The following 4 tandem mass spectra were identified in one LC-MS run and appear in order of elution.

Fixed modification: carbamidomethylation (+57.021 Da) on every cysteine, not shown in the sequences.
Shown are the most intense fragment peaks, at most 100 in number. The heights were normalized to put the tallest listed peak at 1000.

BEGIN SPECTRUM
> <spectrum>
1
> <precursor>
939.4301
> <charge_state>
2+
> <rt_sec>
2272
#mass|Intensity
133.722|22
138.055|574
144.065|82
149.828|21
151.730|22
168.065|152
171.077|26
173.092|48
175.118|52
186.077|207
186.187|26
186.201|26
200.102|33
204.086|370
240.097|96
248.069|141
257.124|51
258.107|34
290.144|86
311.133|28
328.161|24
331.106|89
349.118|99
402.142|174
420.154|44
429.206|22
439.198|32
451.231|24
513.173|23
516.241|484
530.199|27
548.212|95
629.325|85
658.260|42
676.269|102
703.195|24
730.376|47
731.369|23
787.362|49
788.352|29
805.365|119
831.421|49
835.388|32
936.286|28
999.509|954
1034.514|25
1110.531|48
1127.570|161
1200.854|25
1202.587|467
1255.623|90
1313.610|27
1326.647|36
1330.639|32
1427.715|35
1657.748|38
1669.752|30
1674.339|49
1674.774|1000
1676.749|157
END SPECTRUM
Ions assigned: 175.118 (y1+ +R) | 290.144 (y2+ +D) | 516.241 (y4+ +PE) | 629.325 (y5+ +L) | 730.376 (y6+ +T) | 831.421 (y7+ +T) | 999.509 (y9+ +PA) | 1127.570 (y10+ +Q) | 1255.623 (y11+ +Q) | 1326.647 (y12+ +A) | 1427.715 (y13+ +T) | 248.069 (b2+ +SC) | 349.118 (b3+ +T) | 420.154 (b4+ +A) | 548.212 (b5+ +Q) | 676.269 (b6+ +Q) | 1110.531 (y10-NH3+) | 331.106 (b3-H2O+) | 402.142 (b4-H2O+) | 530.199 (b5-H2O+) | 658.260 (b6-H2O+) | 138.055 (oxonium HexNAc fragment) | 144.065 (oxonium HexNAc fragment) | 168.065 (oxonium HexNAc-2H2O) | 186.077 (oxonium HexNAc-H2O) | 204.086 (oxonium HexNAc) | 1674.774 (Y0+) | 173.092 (int(TA)) | 200.102 (int(AQ)) | 257.124 (int(QQ)) | 328.161 (int(AQQ)) | 429.206 (int(TAQQ))
Possible identities:
* SCTAQQPATTLPEDR + O-linked sugar of composition HexNAc1 (+203.079 Da) (site open) (highly likely)

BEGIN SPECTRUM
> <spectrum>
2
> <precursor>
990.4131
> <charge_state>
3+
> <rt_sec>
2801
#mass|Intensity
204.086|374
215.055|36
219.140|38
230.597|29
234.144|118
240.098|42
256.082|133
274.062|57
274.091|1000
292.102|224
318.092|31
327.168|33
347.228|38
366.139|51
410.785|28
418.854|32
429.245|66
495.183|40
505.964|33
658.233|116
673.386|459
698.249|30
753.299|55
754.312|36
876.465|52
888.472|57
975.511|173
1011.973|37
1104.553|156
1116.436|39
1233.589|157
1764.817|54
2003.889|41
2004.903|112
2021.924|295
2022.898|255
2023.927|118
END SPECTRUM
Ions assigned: 234.144 (y2+ +SK) | 347.228 (y3+ +I) | 673.386 (y6+ +PTQ) | 888.472 (y8+ +SQ) | 975.511 (y9+ +S) | 1104.553 (y10+ +E) | 1233.589 (y11+ +E) | 1764.817 (y16+) | 240.098 (b2-H2O+) | 658.233 (b6-H2O+) | 1116.436 (b10-H2O+) | 204.086 (oxonium HexNAc) | 274.091 (oxonium NeuAc-H2O) | 292.102 (oxonium NeuAc) | 366.139 (oxonium HexHexNAc) | 2021.924 (Y0+) | 318.092 (int(SDD)) | 327.168 (int(QPT))
Possible identities:
* EQSDDTLEESSQPTQISK with O-linked sugar of composition HexNAc1Hex1NeuAc2 (+947.323 Da) (unlocalised) (highly likely)

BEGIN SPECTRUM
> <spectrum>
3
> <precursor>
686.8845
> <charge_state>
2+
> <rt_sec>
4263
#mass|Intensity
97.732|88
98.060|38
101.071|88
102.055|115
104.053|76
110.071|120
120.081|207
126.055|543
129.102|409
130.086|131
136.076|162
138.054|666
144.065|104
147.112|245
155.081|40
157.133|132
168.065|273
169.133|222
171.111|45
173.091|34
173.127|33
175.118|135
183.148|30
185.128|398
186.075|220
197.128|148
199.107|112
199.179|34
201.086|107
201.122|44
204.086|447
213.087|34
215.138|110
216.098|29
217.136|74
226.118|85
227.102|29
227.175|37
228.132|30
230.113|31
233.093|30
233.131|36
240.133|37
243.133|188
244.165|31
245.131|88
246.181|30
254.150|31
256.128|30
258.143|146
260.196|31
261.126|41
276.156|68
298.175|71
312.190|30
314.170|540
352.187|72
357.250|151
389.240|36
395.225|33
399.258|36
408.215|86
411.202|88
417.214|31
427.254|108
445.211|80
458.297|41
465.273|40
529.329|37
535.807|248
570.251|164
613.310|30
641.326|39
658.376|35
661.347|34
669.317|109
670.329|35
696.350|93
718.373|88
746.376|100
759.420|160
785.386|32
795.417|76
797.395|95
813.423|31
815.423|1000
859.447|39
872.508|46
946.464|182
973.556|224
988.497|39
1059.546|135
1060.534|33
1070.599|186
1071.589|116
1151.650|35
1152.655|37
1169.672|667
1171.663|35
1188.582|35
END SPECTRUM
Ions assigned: 147.112 (y1+ +K) | 260.196 (y2+ +I) | 357.250 (y3+ +P) | 458.297 (y4+ +T) | 529.329 (y5+ +A) | 658.376 (y6+ +E) | 759.420 (y7+ +T) | 872.508 (y8+ +I) | 973.556 (y9+ +T) | 1070.599 (y10+ +P) | 535.807 (y10++) | 197.128 (b2+ +VP) | 298.175 (b3+ +T) | 129.102 (y1-H2O+) | 130.086 (y1-NH3+) | 795.417 (b8-H2O+) | 169.133 (a2+) | 138.054 (oxonium HexNAc fragment) | 144.065 (oxonium HexNAc fragment) | 168.065 (oxonium HexNAc-2H2O) | 186.075 (oxonium HexNAc-H2O) | 204.086 (oxonium HexNAc) | 1169.672 (Y0+) | 312.190 (int(PTI)) | 102.055 (imm E)
Possible identities:
* VPTITEATPIK with O-linked sugar of composition HexNAc1 (+203.079 Da) (unlocalised) (highly likely)

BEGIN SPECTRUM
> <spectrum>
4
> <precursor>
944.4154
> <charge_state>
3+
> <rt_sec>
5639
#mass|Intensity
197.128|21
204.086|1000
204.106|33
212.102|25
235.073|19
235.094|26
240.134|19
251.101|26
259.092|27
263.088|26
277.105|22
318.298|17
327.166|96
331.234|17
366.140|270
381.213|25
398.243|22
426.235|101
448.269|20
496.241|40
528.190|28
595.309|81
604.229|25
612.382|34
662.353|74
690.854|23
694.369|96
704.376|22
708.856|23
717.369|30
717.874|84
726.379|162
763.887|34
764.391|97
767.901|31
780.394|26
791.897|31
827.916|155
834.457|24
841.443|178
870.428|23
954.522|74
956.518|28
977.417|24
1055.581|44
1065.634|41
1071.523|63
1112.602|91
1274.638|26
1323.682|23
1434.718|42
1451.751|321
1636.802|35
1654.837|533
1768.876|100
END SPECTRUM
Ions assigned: 381.213 (y3+ +AYK) | 496.241 (y4+ +D) | 595.309 (y5+ +V) | 694.369 (y6+ +V) | 841.443 (y7+ +F) | 954.522 (y8+ +L) | 1055.581 (y9+ +T) | 1112.602 (y10+ +G) | 1323.682 (y12+ +PN) | 662.353 (y12++) | 690.854 (y13++ +G) | 956.518 (b10+) | 204.086 (oxonium HexNAc) | 366.140 (oxonium HexHexNAc) | 528.190 (oxonium Hex2HexNAc) | 726.379 (Y0++) | 827.916 (Y1++) | 1451.751 (Y0+) | 1654.837 (Y1+) | 212.102 (int(PN))
Possible identities:
* AGPN[Glycan:HexNAc2Hex6]GTLFVVDAYK via the M+1 peak (highly likely)
Monoisotopic mass: 2829.2213 Da

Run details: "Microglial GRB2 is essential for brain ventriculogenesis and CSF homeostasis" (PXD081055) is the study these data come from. The sample material stems from Mus musculus. enzyme=trypsin. Instrument used: Q Exactive Plus. Fragmentation used: HCD.